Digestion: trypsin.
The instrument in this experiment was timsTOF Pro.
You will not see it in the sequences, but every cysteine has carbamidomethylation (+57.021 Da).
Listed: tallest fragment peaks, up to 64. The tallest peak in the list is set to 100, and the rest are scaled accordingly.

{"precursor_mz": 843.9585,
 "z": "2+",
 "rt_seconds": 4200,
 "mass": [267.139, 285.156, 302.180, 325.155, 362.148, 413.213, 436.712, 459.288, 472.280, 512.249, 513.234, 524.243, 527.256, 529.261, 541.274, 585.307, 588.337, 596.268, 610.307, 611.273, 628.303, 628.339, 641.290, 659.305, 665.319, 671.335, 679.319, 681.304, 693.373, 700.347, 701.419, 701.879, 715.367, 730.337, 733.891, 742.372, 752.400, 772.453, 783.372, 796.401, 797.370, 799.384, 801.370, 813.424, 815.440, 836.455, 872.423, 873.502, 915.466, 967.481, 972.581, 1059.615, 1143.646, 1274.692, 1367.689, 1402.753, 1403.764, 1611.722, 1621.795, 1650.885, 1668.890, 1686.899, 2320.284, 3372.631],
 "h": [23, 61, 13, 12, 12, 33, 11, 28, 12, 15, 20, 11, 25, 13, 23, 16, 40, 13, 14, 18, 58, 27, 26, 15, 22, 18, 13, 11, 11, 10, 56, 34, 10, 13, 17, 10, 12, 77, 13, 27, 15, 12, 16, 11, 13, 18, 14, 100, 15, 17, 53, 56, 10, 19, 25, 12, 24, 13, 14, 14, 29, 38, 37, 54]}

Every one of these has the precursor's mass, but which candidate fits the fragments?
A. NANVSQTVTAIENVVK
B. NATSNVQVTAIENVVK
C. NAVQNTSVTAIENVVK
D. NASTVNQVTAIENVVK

(C)
The number of matched b and y ions is 7 for A, 7 for B, 15 for C and 7 for D.

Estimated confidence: 99%
Fragment ions: 285.156 b3 | 413.213 b4 | 459.288 y4 | 527.256 b5 | 588.337 y5 | 611.273 b6-NH3 | 628.303 b6 | 693.373 y13-NH3++ | 701.419 y6 | 701.879 y13++ | 772.453 y7 | 796.401 b8-H2O | 797.370 b8-NH3 | 873.502 y8 | 915.466 b9 | 972.581 y9 | 1059.615 y10 | 1274.692 y12 | 1402.753 y13 | 1686.899 prec